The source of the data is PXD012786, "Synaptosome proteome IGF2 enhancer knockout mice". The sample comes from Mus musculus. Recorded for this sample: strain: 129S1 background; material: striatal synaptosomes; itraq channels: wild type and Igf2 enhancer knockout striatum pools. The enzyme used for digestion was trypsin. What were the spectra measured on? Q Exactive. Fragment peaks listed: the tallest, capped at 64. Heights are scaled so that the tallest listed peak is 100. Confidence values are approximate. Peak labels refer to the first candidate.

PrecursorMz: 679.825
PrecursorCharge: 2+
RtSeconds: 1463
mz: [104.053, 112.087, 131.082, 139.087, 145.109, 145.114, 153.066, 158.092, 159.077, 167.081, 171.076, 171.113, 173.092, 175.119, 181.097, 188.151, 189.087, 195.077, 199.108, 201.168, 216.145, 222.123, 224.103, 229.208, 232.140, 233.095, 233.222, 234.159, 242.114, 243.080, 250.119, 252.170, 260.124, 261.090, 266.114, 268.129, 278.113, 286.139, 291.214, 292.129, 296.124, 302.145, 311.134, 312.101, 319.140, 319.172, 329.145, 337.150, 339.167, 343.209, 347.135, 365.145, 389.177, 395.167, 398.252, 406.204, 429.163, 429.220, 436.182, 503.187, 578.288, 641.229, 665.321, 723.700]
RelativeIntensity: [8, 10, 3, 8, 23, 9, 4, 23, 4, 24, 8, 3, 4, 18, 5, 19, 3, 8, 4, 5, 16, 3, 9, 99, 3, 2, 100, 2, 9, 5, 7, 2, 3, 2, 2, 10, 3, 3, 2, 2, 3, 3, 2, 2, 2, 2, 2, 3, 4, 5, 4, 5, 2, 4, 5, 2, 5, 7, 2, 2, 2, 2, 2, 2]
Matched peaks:
  112.087 immonium R-NH3
  145.109 whole tag
  158.092 y1-NH3
  175.119 y1
  188.151 a1
  216.145 b1
  232.140 y2
  302.145 y3-NH3
  319.172 y3
  389.177 y4-NH3
  398.252 b3-H3PO4
  406.204 y4
  578.288 y6
  665.321 y7
Top hit: (itraq4)-AIS(ph)PTSATSSGR
Assignment confidence: 0.90
Lower-ranked matches: (itraq4)-AISPT(ph)SATSSGR (prob. 0.05)
The site of the modification is ambiguous.
PTMs: an iTRAQ 4-plex tag on the N-terminus and phosphorylation on S3 | Chemical formula: C49[13C]3H92N16[15N]O23P | Calculated monoisotopic mass: 1357.6361 Da | Cleavages seen: 7 of 11 | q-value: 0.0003 | From protein: Unconventional myosin-Va (Myo5a, Q99104) | Position in protein: 598-609 | Species: Mus musculus | Measured neutral mass: 1357.635 Da | Stretches of unproven order: I2-T5, A7-T8